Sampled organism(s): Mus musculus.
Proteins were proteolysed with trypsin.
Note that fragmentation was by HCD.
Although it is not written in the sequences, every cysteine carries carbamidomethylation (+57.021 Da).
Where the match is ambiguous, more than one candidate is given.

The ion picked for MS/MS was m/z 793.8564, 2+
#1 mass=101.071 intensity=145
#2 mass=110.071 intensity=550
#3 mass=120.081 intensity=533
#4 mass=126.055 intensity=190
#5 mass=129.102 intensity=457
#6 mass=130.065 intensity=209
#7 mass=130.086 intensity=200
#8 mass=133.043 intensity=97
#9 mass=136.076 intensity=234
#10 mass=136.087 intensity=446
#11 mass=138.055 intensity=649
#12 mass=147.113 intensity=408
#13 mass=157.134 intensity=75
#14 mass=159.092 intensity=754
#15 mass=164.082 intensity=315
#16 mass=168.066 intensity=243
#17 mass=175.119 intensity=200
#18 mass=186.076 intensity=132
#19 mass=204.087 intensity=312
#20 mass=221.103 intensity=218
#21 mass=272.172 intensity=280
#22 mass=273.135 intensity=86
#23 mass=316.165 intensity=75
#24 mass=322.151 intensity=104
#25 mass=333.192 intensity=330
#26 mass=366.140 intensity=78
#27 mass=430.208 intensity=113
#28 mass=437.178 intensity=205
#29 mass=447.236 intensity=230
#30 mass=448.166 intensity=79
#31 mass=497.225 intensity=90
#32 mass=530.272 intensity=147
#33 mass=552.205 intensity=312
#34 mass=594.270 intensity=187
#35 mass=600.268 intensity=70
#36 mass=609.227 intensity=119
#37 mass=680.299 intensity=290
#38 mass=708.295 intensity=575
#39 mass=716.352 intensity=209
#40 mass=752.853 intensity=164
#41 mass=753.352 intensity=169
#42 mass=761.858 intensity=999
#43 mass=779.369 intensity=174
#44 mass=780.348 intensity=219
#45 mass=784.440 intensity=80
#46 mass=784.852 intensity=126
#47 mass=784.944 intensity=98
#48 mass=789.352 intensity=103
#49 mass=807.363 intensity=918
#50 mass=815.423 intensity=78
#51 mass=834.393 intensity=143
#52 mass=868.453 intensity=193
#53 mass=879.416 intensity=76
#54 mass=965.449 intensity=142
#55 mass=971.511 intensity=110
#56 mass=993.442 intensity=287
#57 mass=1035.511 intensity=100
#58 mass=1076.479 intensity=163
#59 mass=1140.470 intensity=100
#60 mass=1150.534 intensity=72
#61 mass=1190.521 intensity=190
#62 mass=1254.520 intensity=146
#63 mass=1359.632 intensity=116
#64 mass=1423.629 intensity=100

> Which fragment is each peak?
110.07 [Imm-H], 129.10 [y1-H2O], 130.09 [y1-NH3], 136.09 [a1], 147.11 [y1], 159.09 [Imm-W], 164.08 [b1], 221.10 [b2], 316.17 [y2-NH3], 322.15 [b3], 333.19 [y2], 430.21 [y3-NH3], 437.18 [b4], 447.24 [y3], 448.17 [WM[+15.9949]N internal], 497.23 [b9 2+], 530.27 [y4-CH4SO], 552.21 [b5], 594.27 [y4], 609.23 [b6], 680.30 [a7], 708.30 [b7], 716.35 [y5-CH4SO], 761.86 [p-CH4SO 2+], 779.37 [a8], 780.35 [y5], 784.85 [p-H2O 2+], 789.35 [b8-H2O], 807.36 [b8], 815.42 [y6-CH4SO], 879.42 [y6], 965.45 [a9], 971.51 [y8-CH4SO], 993.44 [b9], 1035.51 [y8], 1076.48 [b10-CH4SO], 1140.47 [b10], 1150.53 [y9], 1190.52 [b11-CH4SO], 1254.52 [b11], 1359.63 [y12-CH4SO], 1423.63 [y12]

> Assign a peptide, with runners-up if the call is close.
[+26.0157]-HGTDDGVVWM[+15.9949]NWK (85%)

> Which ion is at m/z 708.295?
The ion at m/z 708.295 is b7, corresponding to the first 7 residues (HGTDDGV), charge 1+.

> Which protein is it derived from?
Fibrinogen beta chain (Fgb, Q8K0E8), residues 449 to 461.

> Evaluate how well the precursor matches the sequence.
Calculation gives m/z 793.8565, hence an error of -0.1 ppm.

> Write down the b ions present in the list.
b1, b2, b3, b4, b5, b6, b7, b8, b9, b10 and b11.